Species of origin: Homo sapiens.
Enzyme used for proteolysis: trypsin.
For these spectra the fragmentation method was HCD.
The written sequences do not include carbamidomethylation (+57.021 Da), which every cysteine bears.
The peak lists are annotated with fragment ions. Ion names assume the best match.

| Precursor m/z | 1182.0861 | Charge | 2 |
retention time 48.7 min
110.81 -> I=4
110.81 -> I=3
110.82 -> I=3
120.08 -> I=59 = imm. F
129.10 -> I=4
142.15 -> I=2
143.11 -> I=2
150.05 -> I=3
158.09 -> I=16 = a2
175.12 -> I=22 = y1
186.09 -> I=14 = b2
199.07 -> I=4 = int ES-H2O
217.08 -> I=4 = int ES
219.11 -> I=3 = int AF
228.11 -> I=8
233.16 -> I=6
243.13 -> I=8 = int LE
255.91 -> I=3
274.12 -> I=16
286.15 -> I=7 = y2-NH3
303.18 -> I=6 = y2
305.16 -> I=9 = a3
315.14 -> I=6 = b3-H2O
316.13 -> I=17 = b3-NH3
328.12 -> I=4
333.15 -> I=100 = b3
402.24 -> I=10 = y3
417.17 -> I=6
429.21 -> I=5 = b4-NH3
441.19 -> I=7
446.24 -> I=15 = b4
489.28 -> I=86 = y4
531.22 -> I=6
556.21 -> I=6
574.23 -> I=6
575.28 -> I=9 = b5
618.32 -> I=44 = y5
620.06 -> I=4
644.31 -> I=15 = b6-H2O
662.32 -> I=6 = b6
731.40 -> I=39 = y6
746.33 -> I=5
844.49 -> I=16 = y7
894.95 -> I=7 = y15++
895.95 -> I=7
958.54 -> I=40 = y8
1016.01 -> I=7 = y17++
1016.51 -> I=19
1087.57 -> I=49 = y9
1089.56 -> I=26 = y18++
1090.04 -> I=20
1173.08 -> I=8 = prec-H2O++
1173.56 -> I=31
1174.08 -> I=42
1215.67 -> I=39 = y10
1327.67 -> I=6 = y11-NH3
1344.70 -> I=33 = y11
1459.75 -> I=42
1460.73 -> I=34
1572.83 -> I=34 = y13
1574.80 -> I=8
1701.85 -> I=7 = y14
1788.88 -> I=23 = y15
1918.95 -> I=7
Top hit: NAFLESELDEKENLLESVQR
Probability correct: 99%
Formula: C101H163N27O38
Calculated mass: 2362.1652 Da
Precursor error: -3.2 ppm
Backbone bonds with an ion: 17 of 19
Taxon: Homo sapiens
Precursor neutral mass: 2362.158 Da
Order taken from the database: N1-A2, L8-D9